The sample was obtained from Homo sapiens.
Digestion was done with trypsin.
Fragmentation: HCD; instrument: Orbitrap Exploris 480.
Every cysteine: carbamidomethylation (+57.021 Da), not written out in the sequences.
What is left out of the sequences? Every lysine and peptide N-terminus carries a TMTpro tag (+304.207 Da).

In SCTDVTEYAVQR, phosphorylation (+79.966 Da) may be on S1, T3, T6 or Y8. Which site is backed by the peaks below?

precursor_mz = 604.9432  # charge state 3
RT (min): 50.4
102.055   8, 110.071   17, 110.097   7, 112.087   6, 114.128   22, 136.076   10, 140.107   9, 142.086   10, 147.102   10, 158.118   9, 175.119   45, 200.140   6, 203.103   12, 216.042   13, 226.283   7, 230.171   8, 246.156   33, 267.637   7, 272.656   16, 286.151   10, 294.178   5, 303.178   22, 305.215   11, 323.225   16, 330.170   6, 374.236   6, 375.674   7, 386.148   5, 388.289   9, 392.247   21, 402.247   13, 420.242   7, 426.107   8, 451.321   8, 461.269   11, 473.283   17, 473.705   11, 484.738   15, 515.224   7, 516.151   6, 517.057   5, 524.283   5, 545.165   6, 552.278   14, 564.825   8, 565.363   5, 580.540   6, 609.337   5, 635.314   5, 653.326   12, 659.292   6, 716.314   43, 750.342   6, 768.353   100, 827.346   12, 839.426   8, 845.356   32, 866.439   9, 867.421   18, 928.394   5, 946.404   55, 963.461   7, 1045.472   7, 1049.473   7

site: Y8 | peptide: SCTDVTEY[Phospho]AVQR. The site that agrees with y5 at 716.314 and y6 at 845.356 is Y8 and not T6. The site that agrees with y5 at 716.314, b4 at 768.353 and y7 at 946.404 is Y8 and not T3. Placement on Y8 fits y5 at 716.314, b4 at 768.353 and y7 at 946.404; placement on S1 does not.

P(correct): 0.99
Matched peaks:
- immonium E, 102.055
- immonium R-NH3, 112.087
- immonium Y, 136.076
- y1, 175.119
- immonium Y(ph), 216.042
- y2-NH3, 286.151
- y2, 303.178
- tag ion, 305.215
- b1, 392.247
- y3, 402.247
- y4, 473.283
- y7++, 473.705
- a2, 524.283
- internal-TEY[Phospho]A, 545.165
- b2, 552.278
- b3-H2O, 635.314
- b3, 653.326
- y5, 716.314
- b4-H2O, 750.342
- b4, 768.353
- y6-H2O, 827.346
- a5, 839.426
- y6, 845.356
- b5, 867.421
- y7-H2O, 928.394
- y7, 946.404
- y8, 1045.472